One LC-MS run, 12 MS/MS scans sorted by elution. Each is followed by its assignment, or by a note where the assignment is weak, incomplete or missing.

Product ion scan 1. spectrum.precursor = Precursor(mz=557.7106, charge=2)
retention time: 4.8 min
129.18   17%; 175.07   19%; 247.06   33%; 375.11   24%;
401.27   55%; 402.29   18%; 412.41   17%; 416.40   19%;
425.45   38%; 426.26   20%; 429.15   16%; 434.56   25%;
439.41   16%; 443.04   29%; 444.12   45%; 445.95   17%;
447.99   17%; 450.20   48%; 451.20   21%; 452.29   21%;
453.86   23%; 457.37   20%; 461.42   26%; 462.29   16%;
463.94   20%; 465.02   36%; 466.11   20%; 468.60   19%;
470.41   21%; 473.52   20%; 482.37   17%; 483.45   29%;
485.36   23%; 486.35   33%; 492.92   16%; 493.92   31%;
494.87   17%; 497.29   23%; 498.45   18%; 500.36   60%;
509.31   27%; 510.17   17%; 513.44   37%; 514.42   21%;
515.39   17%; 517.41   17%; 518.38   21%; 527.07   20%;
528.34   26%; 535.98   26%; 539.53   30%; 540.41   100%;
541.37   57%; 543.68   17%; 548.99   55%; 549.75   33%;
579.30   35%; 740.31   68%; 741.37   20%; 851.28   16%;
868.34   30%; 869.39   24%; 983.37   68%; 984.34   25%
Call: MDQ(deam)C(cam)ESSTR [0.45]; alternatively other [0.55]
Assignments:
| m/z | ion |
|---|---|
| 175.07 | y1 |
| 247.06 | b2 |
| 450.20 | y4 |
| 548.99 | parent-H2O^2 |
| 579.30 | y5 |
| 851.28 | y7-NH3 |
| 868.34 | y7 |
| 983.37 | y8 |
| 984.34 | y8 isotope |

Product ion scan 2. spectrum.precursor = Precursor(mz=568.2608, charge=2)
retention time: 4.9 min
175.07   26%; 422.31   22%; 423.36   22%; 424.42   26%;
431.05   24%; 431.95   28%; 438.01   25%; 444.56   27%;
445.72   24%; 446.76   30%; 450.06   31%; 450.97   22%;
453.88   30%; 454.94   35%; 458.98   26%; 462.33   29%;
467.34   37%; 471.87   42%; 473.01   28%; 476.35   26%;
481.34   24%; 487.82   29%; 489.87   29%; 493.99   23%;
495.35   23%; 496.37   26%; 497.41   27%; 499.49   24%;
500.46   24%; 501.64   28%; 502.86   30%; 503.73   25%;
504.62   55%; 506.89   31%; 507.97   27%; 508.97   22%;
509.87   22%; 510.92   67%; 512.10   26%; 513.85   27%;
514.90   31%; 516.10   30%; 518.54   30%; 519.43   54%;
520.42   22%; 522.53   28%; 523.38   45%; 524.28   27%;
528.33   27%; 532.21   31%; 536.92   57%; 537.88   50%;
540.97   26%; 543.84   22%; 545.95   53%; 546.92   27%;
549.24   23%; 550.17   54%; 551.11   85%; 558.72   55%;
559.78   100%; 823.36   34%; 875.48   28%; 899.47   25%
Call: LAQCQDQSSR [0.45]; alternatively other [0.55]
Assignments:
| m/z | ion |
|---|---|
| 175.07 | y1 |
| 476.35 | y8^2 |
| 823.36 | y7 |

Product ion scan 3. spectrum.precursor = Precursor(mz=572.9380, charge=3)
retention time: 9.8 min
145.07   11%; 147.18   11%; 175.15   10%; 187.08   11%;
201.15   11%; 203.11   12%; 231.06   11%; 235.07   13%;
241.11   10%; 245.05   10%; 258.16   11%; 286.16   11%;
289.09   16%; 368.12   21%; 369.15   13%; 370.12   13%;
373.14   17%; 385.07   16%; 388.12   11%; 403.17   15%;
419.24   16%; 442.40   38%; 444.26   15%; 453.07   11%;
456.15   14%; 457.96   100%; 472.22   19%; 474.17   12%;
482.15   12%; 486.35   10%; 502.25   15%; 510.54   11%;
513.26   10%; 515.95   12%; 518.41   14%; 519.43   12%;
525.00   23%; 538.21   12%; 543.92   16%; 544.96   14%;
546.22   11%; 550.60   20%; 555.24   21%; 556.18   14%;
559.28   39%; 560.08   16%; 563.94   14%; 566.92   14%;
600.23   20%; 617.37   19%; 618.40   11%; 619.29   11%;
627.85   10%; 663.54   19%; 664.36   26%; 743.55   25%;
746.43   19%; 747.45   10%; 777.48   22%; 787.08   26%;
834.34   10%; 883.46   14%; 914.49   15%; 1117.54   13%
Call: SGSC(cam)AHPHHQ(deam)VVPFR [0.95]
Assignments:
| m/z | ion |
|---|---|
| 145.07 | b2 |
| 175.15 | y1 |
| 419.24 | y3 |
| 442.40 | y7^2 |
| 486.35 | b9^2 |
| 518.41 | y4 |
| 559.28 | y9^2 |
| 600.23 | b6 or b11^2 |
| 617.37 | y5 |
| 627.85 | y10^2 |
| 663.54 | y11^2 |
| 743.55 | y12^2 |
| 746.43 | y6 |
| 747.45 | y6 isotope |
| 787.08 | y13^2 |
| 834.34 | b8 |
| 883.46 | y7 |
| 1117.54 | y9 |

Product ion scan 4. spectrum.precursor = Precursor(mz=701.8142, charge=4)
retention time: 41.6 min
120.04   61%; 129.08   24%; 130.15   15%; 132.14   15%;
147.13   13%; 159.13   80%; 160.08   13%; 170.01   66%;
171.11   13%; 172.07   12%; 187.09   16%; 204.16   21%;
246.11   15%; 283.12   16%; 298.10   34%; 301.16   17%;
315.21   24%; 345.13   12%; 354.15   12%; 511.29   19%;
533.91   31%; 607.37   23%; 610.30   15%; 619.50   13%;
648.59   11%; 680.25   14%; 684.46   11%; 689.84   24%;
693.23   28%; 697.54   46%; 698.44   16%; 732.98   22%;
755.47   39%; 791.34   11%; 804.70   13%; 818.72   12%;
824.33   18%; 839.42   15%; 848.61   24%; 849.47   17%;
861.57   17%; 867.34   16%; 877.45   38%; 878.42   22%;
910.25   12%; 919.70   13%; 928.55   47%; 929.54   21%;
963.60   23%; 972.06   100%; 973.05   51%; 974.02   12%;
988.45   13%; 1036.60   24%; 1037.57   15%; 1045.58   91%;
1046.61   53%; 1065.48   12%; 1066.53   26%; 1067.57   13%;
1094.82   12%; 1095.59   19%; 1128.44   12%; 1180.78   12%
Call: WQEGNVFSC(cam)SVMHEALHNHYTQ(deam)K with an M+1 precursor [0.85]; alternatively other [0.15]
Assignments:
| m/z | ion |
|---|---|
| 120.04 | imm F |
| 129.08 | y1-H2O |
| 147.13 | y1 |
| 159.13 | imm W |
| 298.10 | b2-NH3 |
| 315.21 | b2 |
| 619.50 | y15^3 |
| 648.59 | y16^3 |
| 689.84 | y11^2 |
| 755.47 | y12^2 |
| 791.34 | y6 |
| 848.61 | y14^2 |
| 861.57 | b7 |
| 928.55 | y7 or y15^2 |
| 972.06 | y16^2 |
| 1045.58 | y17^2 |
| 1180.78 | y20^2 |

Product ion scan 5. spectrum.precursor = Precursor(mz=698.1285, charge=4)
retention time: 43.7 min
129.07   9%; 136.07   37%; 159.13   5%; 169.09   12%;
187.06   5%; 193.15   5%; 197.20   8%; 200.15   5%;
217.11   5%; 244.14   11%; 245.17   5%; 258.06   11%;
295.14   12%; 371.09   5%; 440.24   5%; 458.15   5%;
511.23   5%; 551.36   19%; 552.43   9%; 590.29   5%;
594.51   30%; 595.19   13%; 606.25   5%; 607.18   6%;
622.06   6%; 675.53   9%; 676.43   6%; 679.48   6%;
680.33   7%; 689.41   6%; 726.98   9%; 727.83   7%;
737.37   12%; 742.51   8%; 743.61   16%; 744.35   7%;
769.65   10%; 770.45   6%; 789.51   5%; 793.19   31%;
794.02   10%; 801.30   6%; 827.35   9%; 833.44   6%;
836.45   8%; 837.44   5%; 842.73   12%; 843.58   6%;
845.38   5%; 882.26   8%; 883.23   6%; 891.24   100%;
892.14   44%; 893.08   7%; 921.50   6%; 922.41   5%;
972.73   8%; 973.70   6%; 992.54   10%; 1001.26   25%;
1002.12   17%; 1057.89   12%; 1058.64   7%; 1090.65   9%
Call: EGAMSAQLGYPVVGWHIANKKPPLPK with an M+1 precursor [0.85]; alternatively other [0.15]
Assignments:
| m/z | ion |
|---|---|
| 129.07 | y1-H2O |
| 136.07 | imm Y |
| 169.09 | b2-H2O |
| 187.06 | b2 |
| 244.14 | y2 |
| 258.06 | b3 |
| 371.09 | b4-H2O |
| 458.15 | b5-H2O |
| 551.36 | y5 |
| 552.43 | y5 isotope |
| 594.51 | y16^3 |
| 622.06 | y11^2 |
| 679.48 | y6 |
| 743.61 | y13^2 |
| 789.51 | y7-H2O |
| 793.19 | y14^2 |
| 827.35 | b9-H2O |
| 842.73 | y15^2 or b16^2 |
| 845.38 | b9 |
| 891.24 | y16^2 |
| 921.50 | y8 |
| 972.73 | y17^2 |
| 992.54 | y9 |
| 1001.26 | y18^2 |
| 1057.89 | y19^2 |

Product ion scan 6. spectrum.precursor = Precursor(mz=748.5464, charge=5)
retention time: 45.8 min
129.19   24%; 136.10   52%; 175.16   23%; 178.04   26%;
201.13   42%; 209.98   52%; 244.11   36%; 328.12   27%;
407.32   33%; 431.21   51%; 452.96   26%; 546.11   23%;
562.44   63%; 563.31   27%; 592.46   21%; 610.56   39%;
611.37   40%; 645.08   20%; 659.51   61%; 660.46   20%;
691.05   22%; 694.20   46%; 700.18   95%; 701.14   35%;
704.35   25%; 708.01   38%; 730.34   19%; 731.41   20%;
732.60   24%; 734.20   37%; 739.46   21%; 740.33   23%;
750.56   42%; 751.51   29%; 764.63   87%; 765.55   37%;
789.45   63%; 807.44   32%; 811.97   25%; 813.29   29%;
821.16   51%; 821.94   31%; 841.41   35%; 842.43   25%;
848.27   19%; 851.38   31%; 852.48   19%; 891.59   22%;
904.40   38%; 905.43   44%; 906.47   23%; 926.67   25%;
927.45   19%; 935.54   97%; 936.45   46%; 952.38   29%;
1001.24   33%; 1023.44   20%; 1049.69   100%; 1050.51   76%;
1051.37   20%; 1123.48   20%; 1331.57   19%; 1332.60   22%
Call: DHSHGPPLPQGPPPLLPMSC(cam)SSC(cam)QHATFGTNGAQ(deam)R with an M+1 precursor [0.80]; alternatively DHSHGPPLPQGPPPLLPMSC(cam)SSC(cam)Q(deam)HATFGTN(deam)GAQR [0.05]; alternatively other [0.15]
Assignments, assuming the first:
| m/z | ion |
|---|---|
| 175.16 | y1 |
| 546.11 | y5 |
| 562.44 | b11^2 |
| 645.08 | y12^2 |
| 659.51 | b13^2 |
| 704.35 | y7 |
| 708.01 | b14^2 |
| 764.63 | b15^2 |
| 821.16 | b16^2 |
| 841.41 | b8 |
| 851.38 | y8 |
| 852.48 | y8 isotope |
| 891.59 | y25^3 |
| 935.54 | y17^2 |
| 952.38 | y9 |
| 1001.24 | y18^2 |
| 1023.44 | y10 |
| 1049.69 | y19^2 |
| 1123.48 | b11 |

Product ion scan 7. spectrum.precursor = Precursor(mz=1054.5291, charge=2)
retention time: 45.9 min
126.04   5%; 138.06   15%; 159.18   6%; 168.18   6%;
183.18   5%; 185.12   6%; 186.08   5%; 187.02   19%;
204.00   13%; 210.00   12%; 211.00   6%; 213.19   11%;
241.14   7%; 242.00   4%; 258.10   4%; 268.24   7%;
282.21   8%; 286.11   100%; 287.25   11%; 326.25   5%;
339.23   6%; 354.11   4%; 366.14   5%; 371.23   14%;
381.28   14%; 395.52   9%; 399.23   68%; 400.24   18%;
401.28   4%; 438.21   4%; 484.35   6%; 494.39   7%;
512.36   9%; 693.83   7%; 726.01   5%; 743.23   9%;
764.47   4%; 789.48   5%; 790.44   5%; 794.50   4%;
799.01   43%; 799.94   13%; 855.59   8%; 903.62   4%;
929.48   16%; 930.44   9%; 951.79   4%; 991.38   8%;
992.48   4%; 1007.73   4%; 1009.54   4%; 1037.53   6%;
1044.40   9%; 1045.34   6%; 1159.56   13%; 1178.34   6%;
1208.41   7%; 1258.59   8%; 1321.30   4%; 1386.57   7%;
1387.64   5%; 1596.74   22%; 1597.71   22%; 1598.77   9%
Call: SVVLIPLGAVDDGEHSQ(deam)NEK [0.65]; alternatively SVVLIPLGAVDDGEHSQN(deam)EK [0.25]
The peaks do not settle the modification site.
Assignments, assuming the first:
| m/z | ion |
|---|---|
| 159.18 | a2 |
| 187.02 | b2 |
| 268.24 | b3-H2O |
| 286.11 | b3 |
| 371.23 | a4 |
| 381.28 | b4-H2O |
| 399.23 | b4 |
| 400.24 | b4 isotope |
| 484.35 | a5 |
| 494.39 | b5-H2O |
| 512.36 | b5 |
| 693.83 | y13^2 |
| 743.23 | y6 |
| 799.01 | y15^2 |
| 855.59 | y16^2 |
| 929.48 | y8 |
| 930.44 | y8 isotope |
| 1044.40 | y9 |
| 1045.34 | y9 isotope |
| 1159.56 | y10 |
| 1258.59 | y11 |
| 1386.57 | y13 |
| 1387.64 | y13 isotope |
| 1596.74 | y15 |
| 1597.71 | y15 isotope |

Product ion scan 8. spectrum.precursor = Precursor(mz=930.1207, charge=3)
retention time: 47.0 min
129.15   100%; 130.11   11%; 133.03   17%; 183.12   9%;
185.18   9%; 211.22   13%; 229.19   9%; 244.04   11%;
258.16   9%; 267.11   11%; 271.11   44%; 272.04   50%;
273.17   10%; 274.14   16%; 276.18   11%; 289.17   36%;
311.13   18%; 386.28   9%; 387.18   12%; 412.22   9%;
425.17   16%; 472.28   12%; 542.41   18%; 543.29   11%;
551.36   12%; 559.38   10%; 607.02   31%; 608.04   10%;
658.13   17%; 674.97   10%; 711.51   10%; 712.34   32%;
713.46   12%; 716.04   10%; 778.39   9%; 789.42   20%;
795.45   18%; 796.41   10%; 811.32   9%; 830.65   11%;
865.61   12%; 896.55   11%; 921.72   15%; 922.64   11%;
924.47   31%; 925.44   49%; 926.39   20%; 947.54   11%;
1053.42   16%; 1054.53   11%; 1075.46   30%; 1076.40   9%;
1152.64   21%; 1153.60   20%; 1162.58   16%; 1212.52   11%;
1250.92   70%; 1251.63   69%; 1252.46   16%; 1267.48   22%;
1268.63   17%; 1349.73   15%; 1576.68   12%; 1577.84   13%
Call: C(cam)KPVNTFVHEPLVDVQNVC(cam)FQ(deam)EK [0.85]; alternatively C(cam)KPVNTFVHEPLVDVQ(deam)NVC(cam)FQEK [0.10]
The peaks do not settle the modification site.
Assignments, assuming the first:
| m/z | ion |
|---|---|
| 129.15 | y1-H2O |
| 133.03 | a1 |
| 258.16 | y2-H2O |
| 271.11 | b2-H2O |
| 272.04 | b2-NH3 |
| 276.18 | y2 |
| 289.17 | b2 |
| 386.28 | b3 |
| 387.18 | y3-H2O |
| 542.41 | b9^2 |
| 607.02 | b10^2 |
| 674.97 | y11-H2O^2 |
| 712.34 | y5 |
| 713.46 | y5 isotope |
| 811.32 | y6 |
| 924.47 | parent-H2O^3 |
| 925.44 | y7 |
| 926.39 | y7 isotope |
| 1053.42 | y8 |
| 1054.53 | y8 isotope |
| 1152.64 | y9 or y19^2 |
| 1212.52 | b10 |
| 1250.92 | y21^2 |
| 1267.48 | y10 |
| 1268.63 | y10 isotope |
| 1576.68 | y13 |
| 1577.84 | y13 isotope |

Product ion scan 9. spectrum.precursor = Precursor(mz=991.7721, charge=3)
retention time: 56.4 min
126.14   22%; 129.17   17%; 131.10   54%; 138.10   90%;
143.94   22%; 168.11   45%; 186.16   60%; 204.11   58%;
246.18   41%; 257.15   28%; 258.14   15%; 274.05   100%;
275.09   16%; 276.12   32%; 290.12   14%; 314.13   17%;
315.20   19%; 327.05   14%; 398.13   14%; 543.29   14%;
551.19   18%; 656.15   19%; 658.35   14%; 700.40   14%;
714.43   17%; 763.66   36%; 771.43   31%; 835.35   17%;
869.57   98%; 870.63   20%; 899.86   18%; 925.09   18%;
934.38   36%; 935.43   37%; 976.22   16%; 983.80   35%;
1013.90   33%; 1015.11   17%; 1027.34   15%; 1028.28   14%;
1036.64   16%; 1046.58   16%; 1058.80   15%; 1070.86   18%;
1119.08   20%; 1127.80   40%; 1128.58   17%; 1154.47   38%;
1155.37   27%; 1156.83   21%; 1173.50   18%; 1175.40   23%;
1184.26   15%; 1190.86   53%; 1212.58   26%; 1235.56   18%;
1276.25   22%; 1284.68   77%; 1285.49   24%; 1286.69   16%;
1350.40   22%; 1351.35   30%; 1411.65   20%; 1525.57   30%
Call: LC(cam)MGSGLNLC(cam)EPN(deam)NKEGYYGYTGAFR with an M+1 precursor [0.55]; alternatively LC(cam)MGSGLNLC(cam)EPNN(deam)KEGYYGYTGAFR with an M+1 precursor [0.30]
Assignments, assuming the first:
| m/z | ion |
|---|---|
| 246.18 | a2 |
| 274.05 | b2 |
| 276.12 | y5^2 |
| 551.19 | y5 |
| 714.43 | y6 |
| 763.66 | y13^2 |
| 771.43 | y7 |
| 869.57 | y15^2 |
| 925.09 | y16-H2O^2 |
| 934.38 | y8 |
| 1013.90 | y17^2 |
| 1070.86 | y18^2 |
| 1127.80 | y19^2 |
| 1154.47 | y10 |
| 1155.37 | y10 isotope |
| 1184.26 | y20^2 |
| 1212.58 | y21^2 |
| 1235.56 | b11 |
| 1284.68 | y23^2 |
| 1350.40 | y24^2 |
| 1411.65 | y12 |
| 1525.57 | y13 |

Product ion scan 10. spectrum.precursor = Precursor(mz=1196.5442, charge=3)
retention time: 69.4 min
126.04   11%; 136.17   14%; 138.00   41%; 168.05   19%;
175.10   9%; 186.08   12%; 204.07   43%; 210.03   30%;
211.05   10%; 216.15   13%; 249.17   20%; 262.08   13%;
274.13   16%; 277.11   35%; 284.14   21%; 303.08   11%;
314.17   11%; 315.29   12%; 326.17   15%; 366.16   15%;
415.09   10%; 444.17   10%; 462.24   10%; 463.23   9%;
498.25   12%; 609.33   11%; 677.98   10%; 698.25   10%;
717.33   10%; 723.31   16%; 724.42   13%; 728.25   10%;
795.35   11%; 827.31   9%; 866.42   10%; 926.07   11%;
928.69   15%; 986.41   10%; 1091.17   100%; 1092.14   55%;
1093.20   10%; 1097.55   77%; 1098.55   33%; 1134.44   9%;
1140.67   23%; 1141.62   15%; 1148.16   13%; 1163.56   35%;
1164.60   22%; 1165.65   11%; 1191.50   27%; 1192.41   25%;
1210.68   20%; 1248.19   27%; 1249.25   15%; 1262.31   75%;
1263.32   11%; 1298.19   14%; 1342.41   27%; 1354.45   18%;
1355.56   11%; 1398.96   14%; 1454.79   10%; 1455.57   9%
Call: LYVSSQWEVSQ(deam)VPLDLC(cam)EVYGGGC(cam)HGC(cam)LMSR [0.25]; alternatively LYVSSQ(deam)WEVSQVPLDLC(cam)EVYGGGC(cam)HGC(cam)LMSR [0.10]; alternatively other [0.65]
The peaks do not settle the modification site.
Assignments, assuming the first:
| m/z | ion |
|---|---|
| 136.17 | imm Y |
| 175.10 | y1 |
| 249.17 | a2 |
| 262.08 | y2 |
| 277.11 | b2 |
| 677.98 | y12^2 |
| 723.31 | y6 |
| 928.69 | y16^2 |
| 1091.17 | y19^2 |
| 1134.44 | y10 |
| 1140.67 | y20^2 |
| 1191.50 | y11 |
| 1192.41 | y11 isotope |
| 1298.19 | y23^2 |
| 1354.45 | y12 |
| 1355.56 | y12 isotope |

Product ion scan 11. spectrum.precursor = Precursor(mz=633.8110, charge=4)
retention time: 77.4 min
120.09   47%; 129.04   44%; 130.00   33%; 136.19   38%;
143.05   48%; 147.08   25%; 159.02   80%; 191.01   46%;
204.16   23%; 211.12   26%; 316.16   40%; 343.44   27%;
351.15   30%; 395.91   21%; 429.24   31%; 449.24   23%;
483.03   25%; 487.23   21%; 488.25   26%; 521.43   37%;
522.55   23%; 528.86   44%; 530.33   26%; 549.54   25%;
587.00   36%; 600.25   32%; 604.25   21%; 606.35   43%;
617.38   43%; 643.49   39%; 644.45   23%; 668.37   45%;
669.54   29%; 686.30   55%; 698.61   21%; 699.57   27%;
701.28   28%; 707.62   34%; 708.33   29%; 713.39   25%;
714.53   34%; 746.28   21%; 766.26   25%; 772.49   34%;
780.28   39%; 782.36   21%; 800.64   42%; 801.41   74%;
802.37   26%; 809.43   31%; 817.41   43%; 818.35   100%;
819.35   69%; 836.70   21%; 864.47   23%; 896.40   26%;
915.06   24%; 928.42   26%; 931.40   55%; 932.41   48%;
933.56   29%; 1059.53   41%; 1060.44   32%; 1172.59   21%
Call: SMGGKEDLIWELLNQAQ(deam)EHFGK with an M+1 precursor [0.85]; alternatively other [0.15]
Assignments:
| m/z | ion |
|---|---|
| 120.09 | imm F |
| 147.08 | y1 |
| 159.02 | imm W |
| 191.01 | a2 |
| 204.16 | y2 |
| 351.15 | y3 |
| 429.24 | y11^3 |
| 488.25 | y4 |
| 530.33 | y9^2 |
| 587.00 | y10^2 |
| 617.38 | y5 |
| 643.49 | y11^2 |
| 708.33 | y12^2 |
| 746.28 | y6 |
| 817.41 | y7 |
| 818.35 | b8 |
| 928.42 | y8-NH3 |
| 931.40 | b9 |
| 1059.53 | y9 |
| 1060.44 | y9 isotope |
| 1172.59 | y10 |

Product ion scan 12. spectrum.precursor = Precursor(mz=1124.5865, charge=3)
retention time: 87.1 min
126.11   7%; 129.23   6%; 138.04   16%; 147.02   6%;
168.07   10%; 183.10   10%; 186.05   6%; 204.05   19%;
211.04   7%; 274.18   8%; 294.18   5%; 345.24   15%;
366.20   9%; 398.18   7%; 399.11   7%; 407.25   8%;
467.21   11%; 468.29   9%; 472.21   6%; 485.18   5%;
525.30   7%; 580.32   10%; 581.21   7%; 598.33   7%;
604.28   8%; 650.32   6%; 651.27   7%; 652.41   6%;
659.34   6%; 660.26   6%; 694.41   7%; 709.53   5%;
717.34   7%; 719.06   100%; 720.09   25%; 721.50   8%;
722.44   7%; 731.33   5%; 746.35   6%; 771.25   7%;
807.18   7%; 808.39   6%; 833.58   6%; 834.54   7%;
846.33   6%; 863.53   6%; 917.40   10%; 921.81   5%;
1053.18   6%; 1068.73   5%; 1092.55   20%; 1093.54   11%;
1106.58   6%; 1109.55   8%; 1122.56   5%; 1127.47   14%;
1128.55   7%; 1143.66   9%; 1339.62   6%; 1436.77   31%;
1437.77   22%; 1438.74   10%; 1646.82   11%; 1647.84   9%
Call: VASVDMGPQ(deam)QLPDGQSLPIPPVILAELGSDPTK with an M+1 precursor [0.90]
Assignments:
| m/z | ion |
|---|---|
| 147.02 | y1 |
| 274.18 | y5^2 |
| 345.24 | y3 |
| 472.21 | b5 |
| 604.28 | y6 |
| 660.26 | b7 |
| 717.34 | y7 |
| 719.06 | y14^2 |
| 846.33 | y8 |
| 917.40 | y9 |
| 1109.55 | b11-H2O |
| 1122.56 | y22^2 |
| 1127.47 | b11 |
| 1128.55 | b11 isotope |
| 1143.66 | y11 |
| 1339.62 | b13 |
| 1436.77 | y14 |
| 1437.77 | y14 isotope |
| 1646.82 | y16 |
| 1647.84 | y16 isotope |

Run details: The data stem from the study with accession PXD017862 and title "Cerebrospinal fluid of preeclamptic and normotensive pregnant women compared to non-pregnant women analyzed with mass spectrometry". Organism of origin: Homo sapiens. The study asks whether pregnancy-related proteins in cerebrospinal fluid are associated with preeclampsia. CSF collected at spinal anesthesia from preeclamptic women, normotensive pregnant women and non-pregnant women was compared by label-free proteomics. The sample: material: cerebrospinal fluid; clinical group: non-pregnant. Digest: trypsin. Spectra from Orbitrap Fusion Lumos, fragmentation method HCD. MS2 resolution: low (0.5 m/z tolerance).